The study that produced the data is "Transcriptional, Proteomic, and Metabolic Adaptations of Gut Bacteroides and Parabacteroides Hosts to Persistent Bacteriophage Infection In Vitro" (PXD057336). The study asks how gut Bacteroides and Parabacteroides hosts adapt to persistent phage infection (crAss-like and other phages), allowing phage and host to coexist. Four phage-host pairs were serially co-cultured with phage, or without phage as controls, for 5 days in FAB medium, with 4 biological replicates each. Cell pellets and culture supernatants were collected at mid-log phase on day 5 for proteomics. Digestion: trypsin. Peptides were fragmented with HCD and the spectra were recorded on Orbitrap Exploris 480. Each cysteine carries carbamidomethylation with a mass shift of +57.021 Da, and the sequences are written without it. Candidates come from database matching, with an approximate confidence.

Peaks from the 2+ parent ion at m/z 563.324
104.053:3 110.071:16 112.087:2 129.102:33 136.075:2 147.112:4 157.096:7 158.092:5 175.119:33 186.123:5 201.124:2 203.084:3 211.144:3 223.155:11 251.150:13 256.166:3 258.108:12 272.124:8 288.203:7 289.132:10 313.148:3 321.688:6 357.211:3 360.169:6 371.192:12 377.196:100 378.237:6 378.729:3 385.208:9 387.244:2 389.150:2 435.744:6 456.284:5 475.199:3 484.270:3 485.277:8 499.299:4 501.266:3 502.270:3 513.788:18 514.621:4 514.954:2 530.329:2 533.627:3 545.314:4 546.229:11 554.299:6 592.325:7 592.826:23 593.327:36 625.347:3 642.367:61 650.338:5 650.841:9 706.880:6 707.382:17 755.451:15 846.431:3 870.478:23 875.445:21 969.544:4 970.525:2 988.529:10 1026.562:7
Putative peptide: VGVDLPQNKR
Confidence: 99%
Close rivals: nothing close
Theoretical neutral mass: 1124.6302 Da | Matched intensity: 39% | Cleavages seen: 7 of 9 | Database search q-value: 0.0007 | Neutral mass: 1124.633 Da | Peptide ends: one end was not made by the enzyme
Peak labels:
mz,ion
175.119,y1
545.314,y4
642.367,y5
321.688,y5^2+
755.451,y6
870.478,y7
435.744,y7^2+
969.544,y8
485.277,y8^2+
1026.562,y9
513.788,y9^2+
157.096,b2
256.166,b3
371.192,b4
158.092,y1-NH3
625.347,y5-NH3
129.102,a2
272.124,int(GVD)
385.208,int(GVDL)
112.087,imm R-NH3